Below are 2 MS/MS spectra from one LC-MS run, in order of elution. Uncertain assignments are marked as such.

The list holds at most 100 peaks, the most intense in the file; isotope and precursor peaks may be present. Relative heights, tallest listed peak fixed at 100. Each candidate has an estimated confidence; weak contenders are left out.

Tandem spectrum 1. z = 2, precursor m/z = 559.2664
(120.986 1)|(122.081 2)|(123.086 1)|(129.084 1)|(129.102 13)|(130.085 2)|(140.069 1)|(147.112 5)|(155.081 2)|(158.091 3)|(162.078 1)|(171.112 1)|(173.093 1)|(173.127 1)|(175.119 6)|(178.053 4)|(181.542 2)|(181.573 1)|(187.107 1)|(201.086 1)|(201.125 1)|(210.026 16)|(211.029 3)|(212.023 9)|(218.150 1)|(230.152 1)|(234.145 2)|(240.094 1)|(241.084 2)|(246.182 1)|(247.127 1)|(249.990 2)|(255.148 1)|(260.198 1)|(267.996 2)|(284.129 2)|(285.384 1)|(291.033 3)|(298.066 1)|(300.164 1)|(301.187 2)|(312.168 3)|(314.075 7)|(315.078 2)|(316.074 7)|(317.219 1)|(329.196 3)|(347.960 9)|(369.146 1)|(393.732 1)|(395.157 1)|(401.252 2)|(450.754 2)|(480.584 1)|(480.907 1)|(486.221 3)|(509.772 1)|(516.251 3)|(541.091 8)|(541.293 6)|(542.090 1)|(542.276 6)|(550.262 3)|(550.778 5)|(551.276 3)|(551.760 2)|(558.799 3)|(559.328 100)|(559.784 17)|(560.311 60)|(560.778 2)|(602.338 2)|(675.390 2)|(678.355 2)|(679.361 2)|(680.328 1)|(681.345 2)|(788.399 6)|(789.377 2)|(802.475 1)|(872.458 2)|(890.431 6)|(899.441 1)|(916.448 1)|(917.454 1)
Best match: unknown

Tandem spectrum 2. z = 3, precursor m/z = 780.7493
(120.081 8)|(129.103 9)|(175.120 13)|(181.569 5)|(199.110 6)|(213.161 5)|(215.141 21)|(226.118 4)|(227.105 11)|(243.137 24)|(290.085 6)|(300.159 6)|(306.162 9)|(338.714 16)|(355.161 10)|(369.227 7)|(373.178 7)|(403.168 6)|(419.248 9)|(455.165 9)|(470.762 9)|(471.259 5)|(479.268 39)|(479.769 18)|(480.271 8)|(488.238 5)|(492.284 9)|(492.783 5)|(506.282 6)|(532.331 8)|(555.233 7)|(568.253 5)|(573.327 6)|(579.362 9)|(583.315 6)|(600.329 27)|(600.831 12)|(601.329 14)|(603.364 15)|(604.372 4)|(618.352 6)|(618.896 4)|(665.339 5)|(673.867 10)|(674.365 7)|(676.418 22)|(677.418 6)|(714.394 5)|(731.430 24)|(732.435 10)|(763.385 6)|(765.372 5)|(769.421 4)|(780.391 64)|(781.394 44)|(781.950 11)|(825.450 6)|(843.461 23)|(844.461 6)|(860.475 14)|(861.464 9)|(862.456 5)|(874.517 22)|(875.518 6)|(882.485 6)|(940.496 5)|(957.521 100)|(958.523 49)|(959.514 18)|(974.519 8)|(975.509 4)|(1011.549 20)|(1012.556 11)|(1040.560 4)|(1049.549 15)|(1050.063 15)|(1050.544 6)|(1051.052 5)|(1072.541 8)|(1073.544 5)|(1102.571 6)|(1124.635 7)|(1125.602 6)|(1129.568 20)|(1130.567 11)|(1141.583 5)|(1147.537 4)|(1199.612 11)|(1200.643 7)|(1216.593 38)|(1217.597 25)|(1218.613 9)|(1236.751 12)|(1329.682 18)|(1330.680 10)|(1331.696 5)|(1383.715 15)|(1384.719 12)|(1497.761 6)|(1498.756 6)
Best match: no reliable match

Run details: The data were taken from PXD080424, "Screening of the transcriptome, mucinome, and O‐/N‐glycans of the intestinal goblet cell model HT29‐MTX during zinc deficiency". The sample originates from Homo sapiens. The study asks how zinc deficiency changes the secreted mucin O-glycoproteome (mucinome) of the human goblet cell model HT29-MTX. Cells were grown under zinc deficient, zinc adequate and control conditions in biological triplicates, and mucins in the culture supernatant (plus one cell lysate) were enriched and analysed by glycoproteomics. The digesting enzyme was trypsin. The peptide ions were fragmented by HCD; the mass spectrometer was Orbitrap Eclipse.